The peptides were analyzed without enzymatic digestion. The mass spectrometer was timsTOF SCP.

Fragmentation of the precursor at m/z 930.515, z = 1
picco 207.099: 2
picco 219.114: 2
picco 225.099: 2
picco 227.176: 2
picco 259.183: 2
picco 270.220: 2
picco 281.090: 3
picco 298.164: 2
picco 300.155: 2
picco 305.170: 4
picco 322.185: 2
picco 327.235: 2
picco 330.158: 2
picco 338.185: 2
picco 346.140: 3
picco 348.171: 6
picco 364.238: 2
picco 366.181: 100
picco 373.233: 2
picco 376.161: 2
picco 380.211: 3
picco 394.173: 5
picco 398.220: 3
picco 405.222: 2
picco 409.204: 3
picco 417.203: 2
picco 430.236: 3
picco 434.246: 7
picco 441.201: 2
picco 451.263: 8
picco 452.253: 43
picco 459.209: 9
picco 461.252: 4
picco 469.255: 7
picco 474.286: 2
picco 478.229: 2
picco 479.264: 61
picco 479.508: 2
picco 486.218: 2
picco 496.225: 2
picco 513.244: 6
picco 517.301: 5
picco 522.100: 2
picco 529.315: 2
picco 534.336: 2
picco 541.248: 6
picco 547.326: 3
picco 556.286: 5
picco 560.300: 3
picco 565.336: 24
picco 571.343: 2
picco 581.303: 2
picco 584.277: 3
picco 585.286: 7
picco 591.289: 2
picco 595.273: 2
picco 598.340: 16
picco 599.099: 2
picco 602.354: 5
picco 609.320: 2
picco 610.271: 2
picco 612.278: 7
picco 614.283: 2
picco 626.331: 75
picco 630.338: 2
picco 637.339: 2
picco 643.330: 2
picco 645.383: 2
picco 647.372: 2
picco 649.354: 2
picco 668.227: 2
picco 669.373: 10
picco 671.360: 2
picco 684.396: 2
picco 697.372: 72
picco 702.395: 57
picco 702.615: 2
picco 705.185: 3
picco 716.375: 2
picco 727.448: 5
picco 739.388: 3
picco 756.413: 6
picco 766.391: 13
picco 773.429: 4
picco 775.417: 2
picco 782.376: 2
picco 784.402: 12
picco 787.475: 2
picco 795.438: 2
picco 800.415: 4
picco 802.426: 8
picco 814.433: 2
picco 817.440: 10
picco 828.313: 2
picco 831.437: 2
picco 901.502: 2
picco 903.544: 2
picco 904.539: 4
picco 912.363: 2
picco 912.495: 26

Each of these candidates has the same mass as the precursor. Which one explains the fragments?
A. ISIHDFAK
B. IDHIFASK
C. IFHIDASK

IDHIFASK, candidate B. Matched fragment ions of the b and y series: 3 for A, 8 for B and 6 for C.

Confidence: 99%
Ions assigned:
452.253 → y4
565.336 → y5
702.395 → y6
366.181 → b3
479.264 → b4
626.331 → b5
697.372 → b6
784.402 → b7
434.246 → y4-H2O
547.326 → y5-H2O
684.396 → y6-H2O
461.252 → b4-H2O
766.391 → b7-H2O
338.185 → a3
451.263 → a4
598.340 → a5
669.373 → a6
756.413 → a7
912.495 → p-H2O
219.114 → internal FA
398.220 → internal HIF
469.255 → internal HIFA
513.244 → internal DHIF